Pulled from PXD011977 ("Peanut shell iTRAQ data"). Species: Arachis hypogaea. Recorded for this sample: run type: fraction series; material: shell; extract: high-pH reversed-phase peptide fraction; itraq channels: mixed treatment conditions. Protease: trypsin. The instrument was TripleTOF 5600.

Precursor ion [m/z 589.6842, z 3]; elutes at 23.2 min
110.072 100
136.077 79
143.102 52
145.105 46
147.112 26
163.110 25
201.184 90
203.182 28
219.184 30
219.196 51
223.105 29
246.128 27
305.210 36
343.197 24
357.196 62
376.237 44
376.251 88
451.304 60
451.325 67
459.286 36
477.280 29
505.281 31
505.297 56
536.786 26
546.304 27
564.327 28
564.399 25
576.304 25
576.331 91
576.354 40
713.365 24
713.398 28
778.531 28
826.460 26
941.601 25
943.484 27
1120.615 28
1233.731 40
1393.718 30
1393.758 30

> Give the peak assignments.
[(451.33, "y1"), (564.40, "y2"), (778.53, "y4"), (941.60, "y5"), (376.25, "b1"), (505.30, "b2"), (576.33, "b3"), (713.40, "b4"), (357.20, "b4++"), (826.46, "b5"), (536.79, "b7-H2O++"), (110.07, "imm H"), (136.08, "imm Y")]

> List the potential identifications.
[+304.2054]-AEAHLYTIIK[+304.2054]
Match confidence: secure, 99%

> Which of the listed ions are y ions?
y1, y2, y4 and y5.

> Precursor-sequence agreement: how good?
Computed m/z 589.6923, giving -13.8 ppm error.

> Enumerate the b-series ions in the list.
b1, b2, b3, b4 and b5.